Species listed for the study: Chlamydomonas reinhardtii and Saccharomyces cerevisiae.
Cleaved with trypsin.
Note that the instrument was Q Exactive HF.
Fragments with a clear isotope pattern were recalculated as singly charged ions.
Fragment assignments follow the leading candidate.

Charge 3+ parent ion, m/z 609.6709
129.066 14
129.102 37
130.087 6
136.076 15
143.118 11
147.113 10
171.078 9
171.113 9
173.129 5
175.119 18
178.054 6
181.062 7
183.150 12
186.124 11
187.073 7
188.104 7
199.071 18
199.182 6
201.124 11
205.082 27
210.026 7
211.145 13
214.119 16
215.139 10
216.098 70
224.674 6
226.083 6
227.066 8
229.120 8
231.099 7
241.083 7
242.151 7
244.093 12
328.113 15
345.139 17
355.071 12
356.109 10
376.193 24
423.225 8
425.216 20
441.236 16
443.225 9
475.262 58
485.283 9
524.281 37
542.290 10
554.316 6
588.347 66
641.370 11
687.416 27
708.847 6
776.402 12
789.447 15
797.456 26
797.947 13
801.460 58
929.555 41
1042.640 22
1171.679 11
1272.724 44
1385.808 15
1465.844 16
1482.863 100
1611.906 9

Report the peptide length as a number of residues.
Length: 16 residues.

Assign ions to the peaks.
y1 +R	175.119
y3 +SN	376.193
y4 +V	475.262
y5 +I	588.347
y6 +V	687.416
y7 +N	801.460
y8 +K	929.555
y9 +I	1042.640
y10 +E	1171.679
y11 +T	1272.724
y12 +L	1385.808
y13 +P	1482.863
y14 +E	1611.906
b2 +TN	216.098
b3 +E	345.139
y13-NH3	1465.844
y14-H2O 2+	797.456
y14-NH3 2+	797.947
b2-NH3	199.071
b3-NH3	328.113
a2	188.104
int(PL-CO)	183.150
int(NV-CO)	186.124
int(PL)	211.145
int(NV)	214.119
int(LT)	215.139
int(NE-H2O)	226.083
int(TE)	231.099
int(NE)	244.093
int(EPLT)	441.236
int(PLTEI)	554.316

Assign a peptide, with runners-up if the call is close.
#1 TNEPLTEIKNVIVSNR (very high, 99%)

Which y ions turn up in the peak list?
y1, y3, y4, y5, y6, y7, y8, y9, y10, y11, y12, y13 and y14.

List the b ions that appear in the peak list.
b2 and b3.

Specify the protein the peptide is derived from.
Large ribosomal subunit protein uL10 (RPP0, P05317, Saccharomyces cerevisiae), residues 89 to 104.

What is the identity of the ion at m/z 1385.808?
m/z 1385.808, ion y12, the last 12 residues (LTEIKNVIVSNR), charge 1+.